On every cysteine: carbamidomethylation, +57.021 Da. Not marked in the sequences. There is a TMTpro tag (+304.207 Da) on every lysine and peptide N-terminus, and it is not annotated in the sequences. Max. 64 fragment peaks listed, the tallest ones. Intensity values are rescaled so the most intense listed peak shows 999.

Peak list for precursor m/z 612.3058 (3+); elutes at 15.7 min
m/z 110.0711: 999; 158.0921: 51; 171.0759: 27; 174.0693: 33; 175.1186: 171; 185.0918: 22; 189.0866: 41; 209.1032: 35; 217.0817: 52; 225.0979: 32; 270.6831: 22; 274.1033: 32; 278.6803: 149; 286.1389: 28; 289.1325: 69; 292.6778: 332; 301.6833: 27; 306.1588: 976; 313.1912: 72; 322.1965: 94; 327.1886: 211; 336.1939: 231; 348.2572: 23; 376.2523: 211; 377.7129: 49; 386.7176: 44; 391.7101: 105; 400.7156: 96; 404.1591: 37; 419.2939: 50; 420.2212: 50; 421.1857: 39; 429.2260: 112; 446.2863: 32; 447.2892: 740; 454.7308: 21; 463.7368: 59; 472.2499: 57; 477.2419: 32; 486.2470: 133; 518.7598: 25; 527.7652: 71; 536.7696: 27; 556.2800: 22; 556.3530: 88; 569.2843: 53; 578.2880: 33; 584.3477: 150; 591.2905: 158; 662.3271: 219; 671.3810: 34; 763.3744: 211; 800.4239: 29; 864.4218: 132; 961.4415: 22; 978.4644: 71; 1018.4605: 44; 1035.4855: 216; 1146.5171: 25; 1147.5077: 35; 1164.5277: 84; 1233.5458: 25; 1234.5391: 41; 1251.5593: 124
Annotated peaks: 175.1186 y1+ +R | 306.1588 y2+ +M | 421.1857 y3+ +D | 591.2905 y5+ +GL | 662.3271 y6+ +A | 763.3744 y7+ +T | 864.4218 y8+ +T | 978.4644 y9+ +N | 1035.4855 y10+ +G | 1164.5277 y11+ +E | 1251.5593 y12+ +S | 376.2523 b1+ +A | 447.2892 b2+ +A | 584.3477 b3+ +H | 292.6778 b3++ | 671.3810 b4+ +S | 336.1939 b4++ | 800.4239 b5+ +E | 400.7156 b5++ | 429.2260 b6++ +G | 486.2470 b7++ +N | 536.7696 b8++ +T | 158.0921 y1-NH3+ | 289.1325 y2-NH3+ | 404.1591 y3-NH3+ | 961.4415 y9-NH3+ | 1018.4605 y10-NH3+ | 1146.5171 y11-H2O+ | 1147.5077 y11-NH3+ | 1233.5458 y12-H2O+ | 1234.5391 y12-NH3+ | 327.1886 b4-H2O++ | 391.7101 b5-H2O++ | 420.2212 b6-H2O++ | 477.2419 b7-H2O++ | 527.7652 b8-H2O++ | 578.2880 b9-H2O++ | 348.2572 a1+ | 419.2939 a2+ | 556.3530 a3+ | 189.0866 int(SE-CO) | 209.1032 int(AH) | 217.0817 int(SE) | 225.0979 int(HS) | 274.1033 int(SEG) | 286.1389 int(GLD) | 110.0711 Imm-H
Proposed peptides:
1. AAHSEGNTTAGLDMR (prob. 0.99)
PTMs: only the fixed ones
Chemical formula: C68[13C]7H124N22[15N]2O27S
Calculated monoisotopic mass: 1833.8964 Da
Share of listed intensity explained: 89%
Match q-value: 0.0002
Protein's organism: Homo sapiens
Measured neutral mass: 1833.896 Da
Residues the ladder does not order: G11-L12

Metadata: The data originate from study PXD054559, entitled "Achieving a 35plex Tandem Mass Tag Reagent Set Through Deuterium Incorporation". Organism(s): Homo sapiens. Sample conditions: material: cells. The protease used was trypsin. Fragmentation was done with HCD.